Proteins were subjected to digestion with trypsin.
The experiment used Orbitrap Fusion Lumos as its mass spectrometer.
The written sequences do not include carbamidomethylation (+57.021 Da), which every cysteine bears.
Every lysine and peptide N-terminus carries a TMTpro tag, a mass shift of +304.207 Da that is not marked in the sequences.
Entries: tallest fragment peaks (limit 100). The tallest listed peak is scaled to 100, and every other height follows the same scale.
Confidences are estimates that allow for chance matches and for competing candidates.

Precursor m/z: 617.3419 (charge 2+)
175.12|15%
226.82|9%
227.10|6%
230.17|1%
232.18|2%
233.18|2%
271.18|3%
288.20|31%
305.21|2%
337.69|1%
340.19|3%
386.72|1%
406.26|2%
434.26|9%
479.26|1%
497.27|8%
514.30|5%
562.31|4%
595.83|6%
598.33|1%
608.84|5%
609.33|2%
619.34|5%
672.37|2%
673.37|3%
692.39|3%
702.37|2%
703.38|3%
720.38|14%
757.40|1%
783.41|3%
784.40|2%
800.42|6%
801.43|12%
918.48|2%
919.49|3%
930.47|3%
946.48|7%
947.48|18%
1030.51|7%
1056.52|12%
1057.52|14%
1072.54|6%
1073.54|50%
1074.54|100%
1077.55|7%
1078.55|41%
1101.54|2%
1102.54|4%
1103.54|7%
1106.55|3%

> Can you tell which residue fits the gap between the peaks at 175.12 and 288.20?
Spacing 113.08 -> leucine or isoleucine (L/I), residue mass 113.08.

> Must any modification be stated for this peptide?
None.

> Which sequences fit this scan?
EQGTPEIR
Match probability: 99%

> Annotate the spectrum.
m/z 175.12: y1
m/z 288.20: y2
m/z 514.30: y4
m/z 672.37: y6
m/z 800.42: y7
m/z 434.26: b1
m/z 562.31: b2
m/z 619.34: b3
m/z 720.38: b4
m/z 946.48: b6
m/z 271.18: y2-NH3
m/z 497.27: y4-NH3
m/z 702.37: b4-H2O
m/z 406.26: a1
m/z 692.39: a4
m/z 918.48: a6
m/z 340.19: internal-PEI
m/z 305.21: intact tag

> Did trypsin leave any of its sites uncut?
Count: 0.

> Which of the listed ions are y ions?
y1, y2, y4, y6 and y7.